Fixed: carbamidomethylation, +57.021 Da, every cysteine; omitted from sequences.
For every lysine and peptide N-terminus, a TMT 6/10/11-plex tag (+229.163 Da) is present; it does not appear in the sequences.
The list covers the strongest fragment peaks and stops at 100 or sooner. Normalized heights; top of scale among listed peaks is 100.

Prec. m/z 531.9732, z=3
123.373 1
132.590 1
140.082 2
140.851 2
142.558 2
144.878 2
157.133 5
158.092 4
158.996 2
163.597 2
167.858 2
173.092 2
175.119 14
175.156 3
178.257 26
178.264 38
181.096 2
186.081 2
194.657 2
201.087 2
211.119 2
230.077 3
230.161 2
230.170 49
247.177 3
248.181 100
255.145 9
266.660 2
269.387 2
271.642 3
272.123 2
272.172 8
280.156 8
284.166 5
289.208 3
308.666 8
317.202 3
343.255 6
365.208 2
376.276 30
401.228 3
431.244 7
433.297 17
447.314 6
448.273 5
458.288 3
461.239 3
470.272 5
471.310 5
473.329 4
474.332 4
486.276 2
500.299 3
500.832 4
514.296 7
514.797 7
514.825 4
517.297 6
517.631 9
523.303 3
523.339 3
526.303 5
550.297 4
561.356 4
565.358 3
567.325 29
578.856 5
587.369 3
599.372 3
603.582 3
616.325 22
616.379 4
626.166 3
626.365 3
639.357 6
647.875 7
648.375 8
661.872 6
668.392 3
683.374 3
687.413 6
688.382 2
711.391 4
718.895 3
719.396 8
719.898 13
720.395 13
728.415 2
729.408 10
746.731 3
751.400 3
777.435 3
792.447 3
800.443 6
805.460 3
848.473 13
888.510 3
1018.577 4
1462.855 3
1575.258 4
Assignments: y1-17 158.09, y1 175.12, tag ion 230.17, y2-17 255.15, y2 272.17, y5^2 284.17, a1 289.21, b1 317.20, b2 431.24, y4 470.27, b8^2 514.30, b8^2 M+1 514.80, y5-17 550.30, y5 567.33, b4 616.33, y12^2 639.36, b11^2 661.87, b5 729.41, y7-17 777.44, b6 800.44, y8-17 848.47, y10-17 1018.58
Likeliest peptide: SNQGLAARPPTPR [99%]
Calculated mass: 1592.8950 Da; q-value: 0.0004; Neutral mass: 1592.898 Da

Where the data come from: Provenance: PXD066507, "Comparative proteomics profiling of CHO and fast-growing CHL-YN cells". Species sampled: Cricetulus griseus. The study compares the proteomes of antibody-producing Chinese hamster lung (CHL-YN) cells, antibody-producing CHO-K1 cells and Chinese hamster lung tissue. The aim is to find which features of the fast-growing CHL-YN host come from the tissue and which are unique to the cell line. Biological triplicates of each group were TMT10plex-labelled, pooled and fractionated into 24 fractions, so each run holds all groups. Sample details: tmt channels: CHO-K1-IgG cells, CHL-YN-IgG cells, lung tissue (triplicates); fraction: 23. Proteolysis: trypsin. Run on Orbitrap Fusion Lumos, fragmented with HCD.